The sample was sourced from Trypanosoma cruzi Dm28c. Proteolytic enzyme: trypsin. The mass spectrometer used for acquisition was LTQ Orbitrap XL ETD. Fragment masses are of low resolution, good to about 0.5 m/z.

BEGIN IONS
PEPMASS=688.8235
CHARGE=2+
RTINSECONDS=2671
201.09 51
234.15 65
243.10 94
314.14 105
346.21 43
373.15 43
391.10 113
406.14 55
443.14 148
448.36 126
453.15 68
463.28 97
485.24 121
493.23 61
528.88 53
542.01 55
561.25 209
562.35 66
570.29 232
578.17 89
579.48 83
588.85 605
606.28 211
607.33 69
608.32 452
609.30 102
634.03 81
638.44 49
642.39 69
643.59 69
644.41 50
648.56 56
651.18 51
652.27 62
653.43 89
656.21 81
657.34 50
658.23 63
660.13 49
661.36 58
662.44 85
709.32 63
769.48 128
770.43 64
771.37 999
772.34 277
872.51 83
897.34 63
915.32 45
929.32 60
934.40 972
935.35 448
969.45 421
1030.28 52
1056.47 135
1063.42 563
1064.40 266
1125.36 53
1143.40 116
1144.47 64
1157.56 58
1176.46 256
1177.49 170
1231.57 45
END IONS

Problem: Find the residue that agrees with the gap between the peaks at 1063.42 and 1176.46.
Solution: Between the peaks lies a gap of 113.04, matching leucine or isoleucine (L/I), for which the residue mass is 113.08.

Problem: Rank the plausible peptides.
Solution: AEIEYYC(cam)TLSK [secure]

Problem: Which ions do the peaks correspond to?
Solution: 201.09 = b_2; 234.15 = y_2; 314.14 = b_3; 443.14 = b_4; 448.36 = y_4; 588.85 = y_9++; 606.28 = b_5; 607.33 = b_5 13C; 608.32 = y_5; 609.30 = y_5 13C; 653.43 = y_10++; 771.37 = y_6; 772.34 = y_6 13C; 929.32 = b_7; 934.40 = y_7; 935.35 = y_7 13C; 1030.28 = b_8; 1063.42 = y_8; 1064.40 = y_8 13C; 1143.40 = b_9; 1144.47 = b_9 13C; 1176.46 = y_9; 1177.49 = y_9 13C

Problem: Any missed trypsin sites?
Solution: None were missed.

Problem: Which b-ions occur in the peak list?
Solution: b2, b3, b4, b5, b7, b8 and b9.

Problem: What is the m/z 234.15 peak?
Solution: The ion y_2 gives the peak at m/z 234.15; it corresponds to the last 2 residues (SK), charge 1+.